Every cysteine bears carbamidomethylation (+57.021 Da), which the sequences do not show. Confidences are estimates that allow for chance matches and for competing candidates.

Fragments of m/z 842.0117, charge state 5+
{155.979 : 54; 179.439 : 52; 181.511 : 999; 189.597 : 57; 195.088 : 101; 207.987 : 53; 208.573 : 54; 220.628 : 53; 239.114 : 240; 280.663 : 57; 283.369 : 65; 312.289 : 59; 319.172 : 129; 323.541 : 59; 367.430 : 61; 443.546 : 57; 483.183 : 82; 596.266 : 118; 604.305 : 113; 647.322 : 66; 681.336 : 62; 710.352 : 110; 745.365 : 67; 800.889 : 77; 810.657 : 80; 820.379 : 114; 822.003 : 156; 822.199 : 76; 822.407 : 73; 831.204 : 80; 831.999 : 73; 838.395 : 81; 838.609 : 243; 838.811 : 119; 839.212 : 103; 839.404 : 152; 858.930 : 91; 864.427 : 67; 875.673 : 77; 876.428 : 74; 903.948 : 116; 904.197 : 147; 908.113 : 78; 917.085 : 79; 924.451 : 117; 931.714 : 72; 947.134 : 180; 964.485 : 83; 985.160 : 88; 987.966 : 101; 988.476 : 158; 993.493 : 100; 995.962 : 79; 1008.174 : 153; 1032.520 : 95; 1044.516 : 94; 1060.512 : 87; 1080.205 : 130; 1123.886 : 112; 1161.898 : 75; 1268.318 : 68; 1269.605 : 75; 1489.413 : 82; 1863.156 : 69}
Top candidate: THDELLEMGSAALHEINEKLEEVQQGIQDKTDGLDGSR
ID confidence: good
PTMs: none
Precursor error: +0.9 ppm
Intensity explained: 29%
Protein match: non-specific serine/threonine protein kinase (CHLRE_12g514650v5, Q6UPR0)
Precursor neutral mass: 4205.022 Da
Peak labels:
* 838.61 = p-NH3^5
* 239.11 = b2
* 988.48 = y18^2 13C
* 1008.17 = y27^3
* 319.17 = y3
* 838.81 = p-NH3^5 13C
* 596.27 = b5
* 820.38 = y8
* 604.31 = y6
* 987.97 = y18^2
* 1044.52 = y19^2
* 858.93 = y16^2
* 483.18 = b4
* 838.40 = b7
* 995.96 = b18^2
* 745.37 = y14^2
* 681.34 = y13^2

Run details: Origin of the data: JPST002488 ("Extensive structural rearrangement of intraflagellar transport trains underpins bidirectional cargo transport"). The material is from Chlamydomonas reinhardtii. The sample: strain: CC-4422 (dhc1b-3, mt+); genotype: dhc1b-3 temperature-sensitive dynein-2 heavy chain mutant; material: cilia; treatment: 34 °C for 10 hours, in situ DSSO cross-linking; medium: Tris-acetate-phosphate (TAP); extract: DSSO cross-linked peptides, size exclusion chromatography fraction; fraction: SEC A4. The peptides result from digestion with trypsin. Instrument of acquisition: Orbitrap Eclipse.